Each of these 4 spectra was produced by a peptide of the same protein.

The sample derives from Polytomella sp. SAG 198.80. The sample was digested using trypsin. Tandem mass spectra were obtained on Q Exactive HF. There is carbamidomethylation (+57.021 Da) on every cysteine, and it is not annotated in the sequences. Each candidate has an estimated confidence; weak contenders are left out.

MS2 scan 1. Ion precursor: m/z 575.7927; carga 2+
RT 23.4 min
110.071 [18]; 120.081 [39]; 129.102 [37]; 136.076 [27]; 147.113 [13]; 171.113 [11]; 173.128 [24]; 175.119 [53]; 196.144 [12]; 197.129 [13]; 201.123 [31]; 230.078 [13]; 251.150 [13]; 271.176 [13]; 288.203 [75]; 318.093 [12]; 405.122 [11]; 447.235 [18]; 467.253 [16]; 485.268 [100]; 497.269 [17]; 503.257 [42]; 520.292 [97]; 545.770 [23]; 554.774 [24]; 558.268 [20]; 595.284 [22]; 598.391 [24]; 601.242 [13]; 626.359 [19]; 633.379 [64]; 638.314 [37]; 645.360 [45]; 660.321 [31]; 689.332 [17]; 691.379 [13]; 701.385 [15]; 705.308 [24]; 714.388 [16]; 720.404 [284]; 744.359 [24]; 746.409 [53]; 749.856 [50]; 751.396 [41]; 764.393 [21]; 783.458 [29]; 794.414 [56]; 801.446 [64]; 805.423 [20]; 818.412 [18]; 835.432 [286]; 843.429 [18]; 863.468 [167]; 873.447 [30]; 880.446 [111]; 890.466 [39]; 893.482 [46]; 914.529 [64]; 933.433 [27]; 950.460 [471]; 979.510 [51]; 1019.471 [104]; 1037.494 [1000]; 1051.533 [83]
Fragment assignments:
a2: 173.128
y1: 175.119
b2: 201.123
y2-NH3: 271.176
y2: 288.203
int. SDD: 318.093
int. SDDS: 405.122
y4: 520.292
y5: 633.379
y6: 720.404
y7-NH3: 818.412
y7: 835.432
y8-NH3: 933.433
y8: 950.460
y9: 1037.494
Call: ISDDSITMIR, 99%

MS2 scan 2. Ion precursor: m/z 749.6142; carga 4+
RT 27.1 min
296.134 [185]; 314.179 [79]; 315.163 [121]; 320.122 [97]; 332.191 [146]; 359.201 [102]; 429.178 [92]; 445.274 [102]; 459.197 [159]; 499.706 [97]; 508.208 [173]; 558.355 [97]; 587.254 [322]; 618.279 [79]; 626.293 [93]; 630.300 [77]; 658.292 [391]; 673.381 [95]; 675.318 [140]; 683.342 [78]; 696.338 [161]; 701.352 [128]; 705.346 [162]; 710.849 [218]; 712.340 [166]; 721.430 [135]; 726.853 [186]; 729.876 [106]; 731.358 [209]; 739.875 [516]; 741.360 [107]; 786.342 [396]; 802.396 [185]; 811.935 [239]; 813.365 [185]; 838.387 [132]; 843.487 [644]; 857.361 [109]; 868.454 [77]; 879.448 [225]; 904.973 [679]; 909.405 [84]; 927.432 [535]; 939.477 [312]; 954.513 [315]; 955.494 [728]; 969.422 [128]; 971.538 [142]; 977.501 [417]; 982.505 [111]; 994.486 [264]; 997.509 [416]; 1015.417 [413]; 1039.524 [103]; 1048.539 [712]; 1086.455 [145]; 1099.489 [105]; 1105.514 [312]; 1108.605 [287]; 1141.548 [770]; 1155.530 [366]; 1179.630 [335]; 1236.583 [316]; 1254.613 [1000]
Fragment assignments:
b3: 296.134
y3-H2O: 314.179
y3-NH3: 315.163
y3: 332.191
y4: 445.274
b4: 459.197
b9-NH3++: 499.706
b9++: 508.208
y5: 558.355
b5: 587.254
b6: 658.292
y6: 673.381
b7: 786.342
y15++: 811.935
b23+++: 813.365
y8: 843.487
y17++: 904.973
y9-NH3: 954.513
y18++: 955.494
y9: 971.538
y19-NH3++: 982.505
b9: 1015.417
y20-H2O++: 1039.524
y20++: 1048.539
b10: 1086.455
y10: 1108.605
y11: 1179.630
Call: SAHYQAQNDATGESKDLAHQGLDLIQGK, 99%

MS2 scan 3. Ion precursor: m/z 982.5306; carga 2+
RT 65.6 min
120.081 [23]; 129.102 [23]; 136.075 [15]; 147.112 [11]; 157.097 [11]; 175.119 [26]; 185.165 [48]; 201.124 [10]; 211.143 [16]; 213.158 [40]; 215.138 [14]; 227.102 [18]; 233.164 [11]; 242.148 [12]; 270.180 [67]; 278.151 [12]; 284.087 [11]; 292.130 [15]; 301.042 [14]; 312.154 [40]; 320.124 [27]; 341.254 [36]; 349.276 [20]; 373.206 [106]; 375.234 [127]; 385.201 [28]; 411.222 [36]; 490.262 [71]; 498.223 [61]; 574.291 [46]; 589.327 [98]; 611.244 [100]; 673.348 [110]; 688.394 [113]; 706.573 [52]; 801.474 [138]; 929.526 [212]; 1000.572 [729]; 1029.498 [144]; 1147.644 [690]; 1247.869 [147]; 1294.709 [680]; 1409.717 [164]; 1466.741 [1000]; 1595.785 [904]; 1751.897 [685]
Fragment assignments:
immonium F: 120.081
int. VG-CO: 129.102
int. VG: 157.097
y1: 175.119
a2: 185.165
int. SI: 201.124
b2: 213.158
int. QL: 242.148
b3: 270.180
int. GDF: 320.124
y3: 375.234
y4: 490.262
y5: 589.327
y6: 688.394
y7: 801.474
y8: 929.526
y9: 1000.572
y10: 1147.644
y11: 1294.709
y12: 1409.717
y13: 1466.741
y14: 1595.785
y16: 1751.897
Call: IVGVEGDFFAQLVVDSIR, 99%

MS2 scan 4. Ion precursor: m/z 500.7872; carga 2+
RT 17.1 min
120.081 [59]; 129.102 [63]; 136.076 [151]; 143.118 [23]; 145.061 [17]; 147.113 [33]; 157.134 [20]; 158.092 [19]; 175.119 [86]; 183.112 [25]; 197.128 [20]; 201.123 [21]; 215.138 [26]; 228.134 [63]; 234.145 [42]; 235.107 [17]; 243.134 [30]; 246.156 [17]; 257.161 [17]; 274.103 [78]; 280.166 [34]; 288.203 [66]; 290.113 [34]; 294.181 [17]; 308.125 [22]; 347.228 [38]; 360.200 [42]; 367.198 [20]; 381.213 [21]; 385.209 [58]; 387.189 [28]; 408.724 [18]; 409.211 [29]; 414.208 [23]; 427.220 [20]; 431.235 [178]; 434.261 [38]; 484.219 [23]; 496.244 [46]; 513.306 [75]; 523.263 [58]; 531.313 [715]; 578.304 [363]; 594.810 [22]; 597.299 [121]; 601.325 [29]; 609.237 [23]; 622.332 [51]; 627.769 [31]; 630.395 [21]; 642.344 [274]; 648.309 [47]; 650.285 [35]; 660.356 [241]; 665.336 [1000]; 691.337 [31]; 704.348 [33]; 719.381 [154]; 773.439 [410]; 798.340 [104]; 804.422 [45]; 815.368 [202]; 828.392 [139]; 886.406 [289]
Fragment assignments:
y1-H2O: 129.102
y1: 147.113
b3: 228.134
y2: 234.145
y3: 347.228
int. PSLS: 385.209
int. LEPS: 427.220
y4: 434.261
y5-H2O: 513.306
y5: 531.313
y6-H2O: 642.344
y6: 660.356
y7: 773.439
Call: AGVLEPSLSK, 99%

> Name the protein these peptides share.
T-complex protein 1 subunit alpha (PPAR00522_LOCUS1651, A0A7S0UNY5, Polytomella parva).

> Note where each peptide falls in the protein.
IVGVEGDFFAQLVVDSIR (166-183), ISDDSITMIR (363-372), SAHYQAQNDATGESKDLAHQGLDLIQGK (476-503), AGVLEPSLSK (510-519).

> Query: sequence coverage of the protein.
covered=66; length=550 residues; coverage=12%